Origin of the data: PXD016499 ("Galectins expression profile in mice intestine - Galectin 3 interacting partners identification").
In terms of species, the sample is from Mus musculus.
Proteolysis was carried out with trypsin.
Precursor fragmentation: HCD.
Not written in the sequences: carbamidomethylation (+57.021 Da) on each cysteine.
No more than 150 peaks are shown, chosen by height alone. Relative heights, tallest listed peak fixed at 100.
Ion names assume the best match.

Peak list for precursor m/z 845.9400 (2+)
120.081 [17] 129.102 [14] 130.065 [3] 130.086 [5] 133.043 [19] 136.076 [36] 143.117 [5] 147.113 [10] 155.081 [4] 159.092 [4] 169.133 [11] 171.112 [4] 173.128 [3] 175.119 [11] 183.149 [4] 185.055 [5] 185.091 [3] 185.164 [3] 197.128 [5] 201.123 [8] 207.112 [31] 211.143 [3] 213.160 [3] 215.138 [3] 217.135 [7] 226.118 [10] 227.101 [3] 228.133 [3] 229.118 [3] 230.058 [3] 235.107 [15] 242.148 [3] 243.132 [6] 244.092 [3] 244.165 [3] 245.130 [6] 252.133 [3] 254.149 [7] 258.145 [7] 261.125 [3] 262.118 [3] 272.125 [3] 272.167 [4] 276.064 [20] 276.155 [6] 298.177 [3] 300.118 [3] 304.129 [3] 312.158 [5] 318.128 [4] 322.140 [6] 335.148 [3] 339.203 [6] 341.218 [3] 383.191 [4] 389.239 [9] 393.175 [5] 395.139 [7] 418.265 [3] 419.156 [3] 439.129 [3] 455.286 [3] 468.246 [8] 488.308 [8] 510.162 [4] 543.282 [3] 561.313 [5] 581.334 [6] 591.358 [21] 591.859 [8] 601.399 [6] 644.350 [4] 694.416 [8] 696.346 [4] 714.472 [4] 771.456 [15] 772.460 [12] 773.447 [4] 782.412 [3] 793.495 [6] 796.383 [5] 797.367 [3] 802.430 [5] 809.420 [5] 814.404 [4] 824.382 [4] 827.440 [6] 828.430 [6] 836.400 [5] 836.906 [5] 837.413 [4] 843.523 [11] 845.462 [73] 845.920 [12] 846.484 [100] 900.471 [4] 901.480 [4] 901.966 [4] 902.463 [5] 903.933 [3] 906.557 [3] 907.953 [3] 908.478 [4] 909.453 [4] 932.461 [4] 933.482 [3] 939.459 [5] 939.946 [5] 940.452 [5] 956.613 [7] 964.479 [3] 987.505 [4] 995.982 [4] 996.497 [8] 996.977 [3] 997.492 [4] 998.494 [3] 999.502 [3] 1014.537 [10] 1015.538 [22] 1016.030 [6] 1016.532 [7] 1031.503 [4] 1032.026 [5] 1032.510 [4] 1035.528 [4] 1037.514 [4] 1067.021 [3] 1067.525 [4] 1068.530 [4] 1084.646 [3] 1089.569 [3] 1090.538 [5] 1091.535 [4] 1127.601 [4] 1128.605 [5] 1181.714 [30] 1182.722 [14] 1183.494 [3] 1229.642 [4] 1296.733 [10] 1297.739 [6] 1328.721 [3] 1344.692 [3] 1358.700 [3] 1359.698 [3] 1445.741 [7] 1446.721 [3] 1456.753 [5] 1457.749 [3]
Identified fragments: y1 at 147.113, y2 at 276.155, y3 at 389.239, y4 at 488.308, y5 at 601.399, y6 at 714.472, y7 at 843.523, y8 at 956.613, y9 at 1084.646, y10 at 1181.714, y10(2+) at 591.358, y11 at 1296.733, y12 at 1456.753, b2 at 235.107, b3 at 395.139, b4 at 510.162, y1-H2O at 129.102, y1-NH3 at 130.086, y2-H2O at 258.145, a2 at 207.112, int PQI at 339.203, int YCD at 439.129, int EIIV at 455.286, int PQIE at 468.246, int PQIEII at 694.416, imm(C(cam)) at 133.043, imm(Y) at 136.076, y10(2+) M+1 at 591.859, y10 M+1 at 1182.722, y11 M+1 at 1297.739, y12 M+1 at 1457.749
Leading candidate: AYCDPQIEIIVIEK (99%)
PTMs: only the fixed ones
Chemical formula: C76H123N17O24S
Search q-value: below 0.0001
From protein: Zinc finger CCCH-type antiviral protein 1 (Zc3hav1, Q3UPF5)
Observed mass: 1689.865 Da